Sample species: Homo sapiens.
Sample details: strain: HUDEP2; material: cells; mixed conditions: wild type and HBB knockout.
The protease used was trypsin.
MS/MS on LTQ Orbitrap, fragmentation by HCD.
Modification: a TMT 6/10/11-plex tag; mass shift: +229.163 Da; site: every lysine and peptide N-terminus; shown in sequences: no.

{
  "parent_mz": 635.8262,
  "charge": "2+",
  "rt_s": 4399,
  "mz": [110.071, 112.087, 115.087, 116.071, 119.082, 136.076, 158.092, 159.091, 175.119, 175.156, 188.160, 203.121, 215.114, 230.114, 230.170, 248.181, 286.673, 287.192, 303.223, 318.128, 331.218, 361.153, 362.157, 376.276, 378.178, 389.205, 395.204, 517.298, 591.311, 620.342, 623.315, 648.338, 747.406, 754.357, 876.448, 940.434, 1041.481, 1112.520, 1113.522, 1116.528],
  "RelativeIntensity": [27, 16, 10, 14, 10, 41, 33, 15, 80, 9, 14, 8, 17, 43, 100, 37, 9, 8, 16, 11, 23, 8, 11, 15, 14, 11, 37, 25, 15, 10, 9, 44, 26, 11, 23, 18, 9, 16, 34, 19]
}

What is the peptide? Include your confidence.
TWMVEYGR, 99%

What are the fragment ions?
175.119 y1 +R, 395.204 y3 +YG, 623.315 y5 +VE, 754.357 y6 +M, 940.434 y7 +W, 331.218 b1 +T, 517.298 b2 +W, 648.338 b3 +M, 747.406 b4 +V, 876.448 b5 +E, 158.092 y1-NH3, 215.114 y2-NH3, 378.178 y3-NH3, 303.223 a1, 620.342 a3, 318.128 internal WM, 112.087 imm. R-NH3, 136.076 imm. Y, 159.091 imm. W, 230.170 tag ion